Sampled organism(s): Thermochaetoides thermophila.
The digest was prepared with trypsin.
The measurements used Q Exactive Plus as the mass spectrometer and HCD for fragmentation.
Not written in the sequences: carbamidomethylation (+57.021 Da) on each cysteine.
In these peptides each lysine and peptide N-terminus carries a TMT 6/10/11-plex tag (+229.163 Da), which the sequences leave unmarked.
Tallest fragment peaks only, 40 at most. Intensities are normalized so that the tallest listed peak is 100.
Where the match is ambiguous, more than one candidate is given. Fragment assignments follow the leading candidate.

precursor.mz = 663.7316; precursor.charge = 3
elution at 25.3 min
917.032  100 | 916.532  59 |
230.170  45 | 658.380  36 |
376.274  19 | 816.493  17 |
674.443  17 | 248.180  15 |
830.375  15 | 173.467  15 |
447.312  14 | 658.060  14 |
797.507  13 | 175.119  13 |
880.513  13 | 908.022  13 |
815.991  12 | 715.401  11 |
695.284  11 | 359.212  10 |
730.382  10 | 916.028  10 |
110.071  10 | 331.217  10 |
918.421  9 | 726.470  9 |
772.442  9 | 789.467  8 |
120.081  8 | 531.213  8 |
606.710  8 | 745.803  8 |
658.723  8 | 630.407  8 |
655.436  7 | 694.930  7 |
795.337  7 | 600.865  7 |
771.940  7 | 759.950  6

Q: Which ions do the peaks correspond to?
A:
y1 +K: 376.274
y2 +A: 447.312
y4 +NL: 674.443
y5 +D: 789.467
y7++ +LK: 630.407
y8++ +E: 694.930
y10++ +LE: 815.991
b1 +E: 359.212
b4 +LEE: 730.382
b6++ +LK: 600.865
b7++ +D: 658.380
b8++ +N: 715.401
b9++ +L: 771.940
y5-NH3: 772.442
a1: 331.217
parent-NH3+++: 658.060
intact tag: 230.170
y10++ iso1: 816.493

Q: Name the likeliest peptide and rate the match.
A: ELEELKDNLAK
Assignment confidence: 99%
Not ruled out: none close

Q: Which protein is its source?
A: PH domain-containing protein (CTHT_0011800, G0S0Z6, Chaetomium thermophilum), residues 292 to 302.

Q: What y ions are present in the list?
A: y1, y2, y4, y5, y7, y8 and y10.